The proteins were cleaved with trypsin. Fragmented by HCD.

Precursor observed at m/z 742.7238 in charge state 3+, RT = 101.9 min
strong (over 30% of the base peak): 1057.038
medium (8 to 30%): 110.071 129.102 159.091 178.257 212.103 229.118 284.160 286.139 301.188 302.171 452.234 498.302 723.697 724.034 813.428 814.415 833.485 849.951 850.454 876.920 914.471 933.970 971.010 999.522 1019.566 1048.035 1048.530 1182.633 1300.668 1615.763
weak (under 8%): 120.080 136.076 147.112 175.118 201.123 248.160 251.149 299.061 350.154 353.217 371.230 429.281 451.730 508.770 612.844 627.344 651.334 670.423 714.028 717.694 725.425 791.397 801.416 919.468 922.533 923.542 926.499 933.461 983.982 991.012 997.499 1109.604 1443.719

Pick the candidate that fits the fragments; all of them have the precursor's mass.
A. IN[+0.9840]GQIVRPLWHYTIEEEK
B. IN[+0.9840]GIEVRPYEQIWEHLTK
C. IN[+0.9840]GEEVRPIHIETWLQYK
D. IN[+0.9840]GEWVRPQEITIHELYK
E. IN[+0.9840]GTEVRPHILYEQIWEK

B, IN[+0.9840]GIEVRPYEQIWEHLTK. Matching b and y ions: 7 for A, 14 for B, 6 for C, 6 for D and 6 for E.

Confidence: confident
Peak labels:
imm(H)	110.071
y1-H2O	129.102
imm(Y)	136.076
y1	147.112
imm(W)	159.091
a2	201.123
b2	229.118
y2	248.160
HL internal	251.149
b3	286.139
y4	498.302
b13-H2O(2+)	791.397
y6	813.428
y13(2+)	849.951
y13(2+) isotope	850.454
y14(2+)	914.471
y7	926.499
b15(2+)	933.461
b15(2+) isotope	933.970
y15(2+)	971.010
y16-NH3(2+)	991.012
y16(2+)	999.522
y17-H2O(2+)	1048.035
y17-NH3(2+)	1048.530
y17(2+)	1057.038
y11	1443.719